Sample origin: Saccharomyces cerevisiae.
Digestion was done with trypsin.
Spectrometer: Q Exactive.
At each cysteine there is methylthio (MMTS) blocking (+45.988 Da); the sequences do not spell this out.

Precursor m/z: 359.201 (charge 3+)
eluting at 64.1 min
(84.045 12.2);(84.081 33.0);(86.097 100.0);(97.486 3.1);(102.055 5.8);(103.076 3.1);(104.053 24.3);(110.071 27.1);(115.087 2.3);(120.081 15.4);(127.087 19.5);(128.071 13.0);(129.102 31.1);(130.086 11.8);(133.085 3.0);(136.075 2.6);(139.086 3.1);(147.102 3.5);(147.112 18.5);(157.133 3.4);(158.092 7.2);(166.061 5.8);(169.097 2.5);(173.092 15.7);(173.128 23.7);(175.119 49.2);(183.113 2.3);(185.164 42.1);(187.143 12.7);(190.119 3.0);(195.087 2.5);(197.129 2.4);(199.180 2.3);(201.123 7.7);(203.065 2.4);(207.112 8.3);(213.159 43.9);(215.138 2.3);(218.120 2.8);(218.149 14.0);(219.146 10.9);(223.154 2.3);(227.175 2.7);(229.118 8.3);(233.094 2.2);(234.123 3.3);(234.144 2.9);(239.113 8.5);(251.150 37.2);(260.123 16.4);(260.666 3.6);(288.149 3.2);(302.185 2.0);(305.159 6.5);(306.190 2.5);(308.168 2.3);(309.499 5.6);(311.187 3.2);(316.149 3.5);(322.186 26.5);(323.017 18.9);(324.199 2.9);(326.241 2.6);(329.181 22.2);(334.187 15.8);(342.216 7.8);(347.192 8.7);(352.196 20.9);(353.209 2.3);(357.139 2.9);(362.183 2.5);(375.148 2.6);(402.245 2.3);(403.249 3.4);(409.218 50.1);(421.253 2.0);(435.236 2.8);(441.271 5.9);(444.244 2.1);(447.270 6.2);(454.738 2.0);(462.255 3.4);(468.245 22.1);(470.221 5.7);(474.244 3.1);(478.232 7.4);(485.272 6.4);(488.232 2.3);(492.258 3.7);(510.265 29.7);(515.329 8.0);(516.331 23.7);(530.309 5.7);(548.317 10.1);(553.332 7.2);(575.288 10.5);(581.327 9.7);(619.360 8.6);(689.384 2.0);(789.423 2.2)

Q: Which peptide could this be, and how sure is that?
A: LHTLTTSFR
Probability correct: 99%

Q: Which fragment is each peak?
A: 86.097 -> imm(L/I) | 110.071 -> imm(H) | 120.081 -> imm(F) | 158.092 -> y1-17 | 175.119 -> y1 | 223.154 -> a2 | 251.150 -> b2 | 305.159 -> y2-17 | 322.186 -> y2 | 324.199 -> a3 | 352.196 -> b3 | 409.218 -> y3 | 447.270 -> b4-18 | 492.258 -> y4-18 | 510.265 -> y4 | 548.317 -> b5-18

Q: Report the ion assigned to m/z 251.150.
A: That peak, m/z 251.150, is b2: the first 2 residues (LH), charge 1+.

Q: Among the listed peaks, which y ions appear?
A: y1, y2, y3 and y4.